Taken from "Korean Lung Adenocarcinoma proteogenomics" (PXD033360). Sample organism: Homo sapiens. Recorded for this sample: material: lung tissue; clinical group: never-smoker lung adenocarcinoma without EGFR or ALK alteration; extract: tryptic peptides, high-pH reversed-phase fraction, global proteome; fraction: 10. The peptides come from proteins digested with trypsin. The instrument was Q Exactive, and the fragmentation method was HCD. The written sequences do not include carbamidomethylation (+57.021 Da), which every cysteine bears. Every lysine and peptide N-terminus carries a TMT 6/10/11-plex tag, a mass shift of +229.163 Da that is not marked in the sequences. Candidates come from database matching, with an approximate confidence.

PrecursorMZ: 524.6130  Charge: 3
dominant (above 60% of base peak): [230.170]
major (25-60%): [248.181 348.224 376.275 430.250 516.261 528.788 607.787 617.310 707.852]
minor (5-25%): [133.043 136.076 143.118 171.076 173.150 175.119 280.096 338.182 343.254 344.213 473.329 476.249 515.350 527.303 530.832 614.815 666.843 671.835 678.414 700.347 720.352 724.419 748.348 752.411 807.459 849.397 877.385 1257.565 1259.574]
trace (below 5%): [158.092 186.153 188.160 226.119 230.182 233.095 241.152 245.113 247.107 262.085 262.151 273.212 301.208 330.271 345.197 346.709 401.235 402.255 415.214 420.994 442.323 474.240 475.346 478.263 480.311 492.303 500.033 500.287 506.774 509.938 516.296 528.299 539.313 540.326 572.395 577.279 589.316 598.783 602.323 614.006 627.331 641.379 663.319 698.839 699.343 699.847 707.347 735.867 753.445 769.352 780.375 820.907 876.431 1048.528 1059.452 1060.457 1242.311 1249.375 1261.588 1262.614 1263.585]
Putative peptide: NGDTMEYRK (confident)
Mods: only the fixed ones
Theoretical neutral mass: 1570.8179 Da
Precursor error: -0.5 ppm
Cleavages seen: 7 of 8
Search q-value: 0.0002
Protein: Talin-1 (TLN1, Q9Y490)
Location: 75-83
Precursor neutral mass: 1570.817 Da
Order not fixed by the main ion series: Y7-R8
Assignments: intact tag = 230.170; y(3)^2 = 348.224; b(3) = 516.261; y(1) = 376.275; y(6)^2 = 528.788; b(4) = 617.310; imm(Y) = 136.076; b(6) = 877.385; b(5) = 748.348; y(2)-NH3 = 515.350; y(3)-NH3 = 678.414; y(4)-NH3 = 807.459; b(1) = 344.213; a(6) = 849.397; y(8)^2 = 614.815; a(5) = 720.352; b(2) = 401.235; a(4) = 589.316; b(8)^2 = 598.783; y(5)^2 = 478.263